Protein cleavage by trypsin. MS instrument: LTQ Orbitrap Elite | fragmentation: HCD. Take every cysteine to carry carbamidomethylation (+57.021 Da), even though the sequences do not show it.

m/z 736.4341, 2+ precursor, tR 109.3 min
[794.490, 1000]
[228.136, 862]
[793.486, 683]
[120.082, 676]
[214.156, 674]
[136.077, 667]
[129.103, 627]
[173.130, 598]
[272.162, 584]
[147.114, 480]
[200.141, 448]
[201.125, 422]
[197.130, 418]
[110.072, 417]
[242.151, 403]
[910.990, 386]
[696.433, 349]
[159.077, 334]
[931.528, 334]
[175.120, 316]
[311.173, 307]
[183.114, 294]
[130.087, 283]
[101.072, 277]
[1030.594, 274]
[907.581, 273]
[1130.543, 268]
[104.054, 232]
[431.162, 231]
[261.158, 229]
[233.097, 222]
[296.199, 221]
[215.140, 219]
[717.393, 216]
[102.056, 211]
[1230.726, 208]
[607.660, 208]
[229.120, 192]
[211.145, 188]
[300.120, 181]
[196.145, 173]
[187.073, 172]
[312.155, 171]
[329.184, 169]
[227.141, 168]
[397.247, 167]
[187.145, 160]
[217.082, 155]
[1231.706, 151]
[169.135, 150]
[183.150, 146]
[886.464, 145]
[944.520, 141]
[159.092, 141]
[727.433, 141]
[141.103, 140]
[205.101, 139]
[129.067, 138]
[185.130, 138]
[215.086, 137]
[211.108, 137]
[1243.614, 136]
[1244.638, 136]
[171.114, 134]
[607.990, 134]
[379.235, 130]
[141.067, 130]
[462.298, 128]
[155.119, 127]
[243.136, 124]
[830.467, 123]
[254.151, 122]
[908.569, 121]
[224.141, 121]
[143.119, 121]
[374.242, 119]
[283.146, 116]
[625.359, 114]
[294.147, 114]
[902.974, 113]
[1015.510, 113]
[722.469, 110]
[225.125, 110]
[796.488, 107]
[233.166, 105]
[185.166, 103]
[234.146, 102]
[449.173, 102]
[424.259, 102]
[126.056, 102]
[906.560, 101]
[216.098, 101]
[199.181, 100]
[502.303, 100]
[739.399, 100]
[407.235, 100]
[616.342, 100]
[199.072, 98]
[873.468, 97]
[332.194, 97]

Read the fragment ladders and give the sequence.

At charge 2+, a precursor m/z of 736.4341 gives a neutral mass of 1470.854 Da.

y-ion series, C-terminus onward, starting at 19.018 (water plus a proton):
y1 147.114: +128.096 = K
y2 261.158: +114.044 = N
y3 374.242: +113.084 = L/I
y4 502.303: +128.061 = Q
y5 616.342: +114.039 = N
y6 717.393: +101.051 = T
y8 931.528: +214.135 = a gap, perhaps L/I + T
y9 1030.594: +99.066 = V
y11 1230.726: +200.132 = a gap, perhaps L/I + S, or T + V
MH+ exceeds the last y ion by 241.13, corresponding to a gap, perhaps L/I + Q

With a proton (1.007) as the starting point, the b ladder from the N-terminus reads:
b2 242.151: +241.144 = a gap, perhaps L/I + Q
b3 329.184: +87.033 = S

From b 329.184, y 1030.594 and the neutral mass: 113.09 = L/I

So far the sequence reads [241.144 Da]SLV[214.135 Da]TNQLNK, with masses in place of the unread parts. Mass does not tell L from I, so L stands for either.

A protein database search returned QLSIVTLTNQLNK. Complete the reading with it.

QL weighs 241.143, for the gap of 241.144.
TL weighs 214.132, for the gap of 214.135.
Its calculated mass is 1470.841 Da, and the precursor gives 1470.854.

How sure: 0.99
Peak labels: a1 (101.07), y1-H2O (129.10), y1-NH3 (130.09), y1 (147.11), a2 (214.16), b2-H2O (224.14), b2-NH3 (225.13), b2 (242.15), y2 (261.16), b3-H2O (311.17), b3-NH3 (312.16), b3 (329.18), y3 (374.24), y7-NH3++ (407.24), b4-H2O (424.26), y4 (502.30), y5 (616.34), b6-NH3 (625.36), y6 (717.39), precursor-H2O++ (727.43), y8 (931.53), y9 (1030.59), y11 (1230.73)